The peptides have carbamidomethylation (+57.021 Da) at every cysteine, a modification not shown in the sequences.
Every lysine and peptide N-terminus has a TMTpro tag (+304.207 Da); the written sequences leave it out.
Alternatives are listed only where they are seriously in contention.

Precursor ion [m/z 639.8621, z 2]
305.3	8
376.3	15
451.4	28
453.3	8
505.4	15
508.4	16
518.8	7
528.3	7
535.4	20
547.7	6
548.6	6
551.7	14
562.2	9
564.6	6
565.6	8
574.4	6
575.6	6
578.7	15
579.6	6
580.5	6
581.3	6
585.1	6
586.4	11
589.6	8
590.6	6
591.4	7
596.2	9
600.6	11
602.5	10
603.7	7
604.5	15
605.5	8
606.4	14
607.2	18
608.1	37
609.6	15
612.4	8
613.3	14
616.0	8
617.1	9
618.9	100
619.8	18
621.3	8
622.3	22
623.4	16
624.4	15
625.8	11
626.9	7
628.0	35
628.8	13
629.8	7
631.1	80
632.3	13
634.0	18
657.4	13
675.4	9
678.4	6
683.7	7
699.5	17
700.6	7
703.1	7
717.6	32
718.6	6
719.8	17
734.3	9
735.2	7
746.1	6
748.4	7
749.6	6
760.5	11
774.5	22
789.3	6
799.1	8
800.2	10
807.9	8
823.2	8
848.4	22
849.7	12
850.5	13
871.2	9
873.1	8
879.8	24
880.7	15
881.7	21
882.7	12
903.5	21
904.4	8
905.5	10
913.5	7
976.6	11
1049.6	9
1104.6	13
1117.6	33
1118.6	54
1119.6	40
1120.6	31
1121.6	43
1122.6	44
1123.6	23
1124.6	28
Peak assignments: 376.3 [b1], 505.4 [b2], 562.2 [y5], 586.4 [b3-H2O], 604.5 [b3], 631.1 [precursor-H2O++], 675.4 [y6], 699.5 [b4-H2O], 700.6 [b4-H2O M+1], 717.6 [b4], 718.6 [b4 M+1], 774.5 [y7], 848.4 [b5], 903.5 [y8], 904.4 [y8 M+1], 905.5 [b6], 976.6 [b7], 1104.6 [b8]
Putative peptide: AEVLMGAQR - 0.90
PTMs: only the fixed ones | Formula: C48[13C]7H96N14[15N]2O16S | Calculated monoisotopic mass: 1277.7086 Da | Explained intensity: 21% | Cleavages seen: 8 of 8 | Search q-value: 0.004 | Protein's organism: Rattus norvegicus | Observed mass: 1277.710 Da | Order taken from the database: none

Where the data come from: Sample source (organism): Rattus norvegicus. Recorded for this sample: material: neurointermediate lobe of pituitary; strain: Sprague Dawley; fraction: 12. The peptides result from digestion with trypsin. Acquired on Orbitrap Fusion Lumos with CID. Fragment m/z values are accurate only to about 0.5.